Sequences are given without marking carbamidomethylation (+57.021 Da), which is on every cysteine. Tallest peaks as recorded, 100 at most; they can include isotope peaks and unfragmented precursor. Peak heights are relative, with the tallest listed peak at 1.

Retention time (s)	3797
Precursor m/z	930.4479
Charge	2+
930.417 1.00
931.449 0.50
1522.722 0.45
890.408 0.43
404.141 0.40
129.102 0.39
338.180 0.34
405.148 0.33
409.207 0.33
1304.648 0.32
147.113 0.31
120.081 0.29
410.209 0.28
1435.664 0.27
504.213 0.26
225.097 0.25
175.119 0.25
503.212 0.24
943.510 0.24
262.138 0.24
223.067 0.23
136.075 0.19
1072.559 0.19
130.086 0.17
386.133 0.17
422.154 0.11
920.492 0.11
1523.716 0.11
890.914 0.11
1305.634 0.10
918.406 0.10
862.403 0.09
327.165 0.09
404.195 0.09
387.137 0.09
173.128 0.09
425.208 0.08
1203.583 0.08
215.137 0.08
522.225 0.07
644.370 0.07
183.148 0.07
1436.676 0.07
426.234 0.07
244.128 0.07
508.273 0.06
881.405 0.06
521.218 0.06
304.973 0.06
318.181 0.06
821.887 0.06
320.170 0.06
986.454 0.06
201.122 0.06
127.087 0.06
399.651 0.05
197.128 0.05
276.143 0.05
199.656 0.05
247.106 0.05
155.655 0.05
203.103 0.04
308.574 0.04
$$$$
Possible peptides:
1. TVHSMTMEGIEIENLR, high, 99%
Modified residues: none
Chemical formula: C77H130N22O27S2
Precursor mass error: -5.6 ppm
Share of listed intensity explained: 25%
Backbone bonds with an ion: 9 of 15
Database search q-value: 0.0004
Protein match: Centromere-associated protein E (Cenpe, E9QKK1)
Location: 1308-1323
Taxon: Mus musculus
Neutral mass: 1858.881 Da
Peak annotations: 175.119 = y1+; 644.370 = y5+; 943.510 = y8+; 1072.559 = y9+; 1203.583 = y10+; 1304.648 = y11+; 1435.664 = y12+; 1522.722 = y13+; 201.122 = b2+; 338.180 = b3+; 425.208 = b4+; 821.887 = y14-NH3++; 320.170 = b3-H2O+; 173.128 = a2+; 1436.676 = y12+ iso1; 1523.716 = y13+ iso1

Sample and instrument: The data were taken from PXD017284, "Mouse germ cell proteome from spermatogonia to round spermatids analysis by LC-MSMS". The sample under study is from Mus musculus. Experimental condition: material: male germ cells; fraction: fraction 2. Digestion enzyme: trypsin. Acquisition details: instrument Q Exactive HF, fragmentation HCD.